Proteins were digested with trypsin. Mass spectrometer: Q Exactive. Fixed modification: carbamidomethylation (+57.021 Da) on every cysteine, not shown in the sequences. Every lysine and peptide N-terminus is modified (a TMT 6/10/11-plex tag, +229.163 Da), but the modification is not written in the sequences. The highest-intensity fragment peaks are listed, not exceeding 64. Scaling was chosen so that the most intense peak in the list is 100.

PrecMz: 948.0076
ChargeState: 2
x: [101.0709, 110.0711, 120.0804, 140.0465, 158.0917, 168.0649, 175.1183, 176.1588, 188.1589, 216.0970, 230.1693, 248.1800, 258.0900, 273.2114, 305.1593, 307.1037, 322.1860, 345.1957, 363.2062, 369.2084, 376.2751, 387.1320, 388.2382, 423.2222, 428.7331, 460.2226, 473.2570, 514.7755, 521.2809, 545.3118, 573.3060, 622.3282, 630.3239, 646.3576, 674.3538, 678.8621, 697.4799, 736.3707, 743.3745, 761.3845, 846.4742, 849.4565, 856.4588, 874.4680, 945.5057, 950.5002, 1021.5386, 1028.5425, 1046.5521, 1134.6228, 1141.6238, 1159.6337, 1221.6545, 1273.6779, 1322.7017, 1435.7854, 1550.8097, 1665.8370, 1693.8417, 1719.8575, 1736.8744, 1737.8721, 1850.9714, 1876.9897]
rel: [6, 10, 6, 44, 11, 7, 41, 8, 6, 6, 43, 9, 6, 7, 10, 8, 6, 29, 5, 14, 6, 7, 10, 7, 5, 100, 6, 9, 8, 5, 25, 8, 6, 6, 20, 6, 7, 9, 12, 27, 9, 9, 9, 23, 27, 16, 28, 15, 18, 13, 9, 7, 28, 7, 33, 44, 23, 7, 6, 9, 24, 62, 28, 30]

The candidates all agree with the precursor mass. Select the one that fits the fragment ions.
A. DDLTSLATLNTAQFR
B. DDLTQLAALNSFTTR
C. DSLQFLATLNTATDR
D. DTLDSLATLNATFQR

Choose A, DDLTSLATLNTAQFR.

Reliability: 99%
Fragment ions: 460.2226 = b2; 1435.7854 = y13; 230.1693 = cleaved tag; 175.1183 = y1; 1322.7017 = y12; 345.1957 = b1; 1221.6545 = y11; 1021.5386 = y9; 761.3845 = b5; 945.5057 = b7; 573.3060 = b3; 1550.8097 = y14; 874.4680 = b6; 674.3538 = b4; 1046.5521 = b8; 950.5002 = y8; 1028.5425 = b8-H2O; 1134.6228 = y10; 743.3745 = b5-H2O; 158.0917 = y1-NH3; 305.1593 = y2-NH3; 846.4742 = a6; 856.4588 = b6-H2O; 849.4565 = y7; 736.3707 = y6; 1141.6238 = b9-H2O; 521.2809 = y4; 622.3282 = y5; 1273.6779 = b10; 1159.6337 = b9; 216.0970 = int. NT; 322.1860 = y2; 120.0804 = imm. F; 101.0709 = imm. Q; 646.3576 = a4; 545.3118 = a3